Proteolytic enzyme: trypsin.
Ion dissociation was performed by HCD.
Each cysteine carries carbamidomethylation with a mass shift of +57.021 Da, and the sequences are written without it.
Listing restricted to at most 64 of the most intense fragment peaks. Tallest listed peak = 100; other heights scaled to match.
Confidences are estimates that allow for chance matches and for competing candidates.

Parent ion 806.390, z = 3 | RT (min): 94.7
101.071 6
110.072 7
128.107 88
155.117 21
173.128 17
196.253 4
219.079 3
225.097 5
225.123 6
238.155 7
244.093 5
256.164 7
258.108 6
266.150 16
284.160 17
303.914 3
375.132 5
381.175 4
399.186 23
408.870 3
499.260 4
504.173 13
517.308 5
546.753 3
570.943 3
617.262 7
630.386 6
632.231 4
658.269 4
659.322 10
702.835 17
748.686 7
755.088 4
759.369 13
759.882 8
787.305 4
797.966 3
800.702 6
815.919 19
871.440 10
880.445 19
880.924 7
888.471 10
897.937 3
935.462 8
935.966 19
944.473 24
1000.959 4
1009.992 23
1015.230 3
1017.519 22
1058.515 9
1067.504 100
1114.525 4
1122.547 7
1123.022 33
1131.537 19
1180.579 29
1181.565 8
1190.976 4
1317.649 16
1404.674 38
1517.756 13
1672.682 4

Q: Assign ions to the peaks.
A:
517.308 y4
630.386 y5
888.471 y7
1017.519 y8
1180.579 y9
1317.649 y10
659.322 y10^2
1404.674 y11
702.835 y11^2
1517.756 y12
815.919 y13^2
880.445 y14^2
944.473 y15^2
1009.992 y16^2
1067.504 y17^2
1131.537 y18^2
284.160 b2
399.186 b3
871.440 y7-NH3
935.462 y15-H2O^2
935.966 y15-NH3^2
1123.022 y18-NH3^2
266.150 b2-H2O
381.175 b3-H2O
128.107 a1
256.164 a2
225.097 internal SH
244.093 internal QD
258.108 internal QE
375.132 internal QDM
504.173 internal DMQE
101.071 imm. Q
110.072 imm. H

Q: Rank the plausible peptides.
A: [+42.0106]-LQDMQEIISHYEEELTQLR - 99%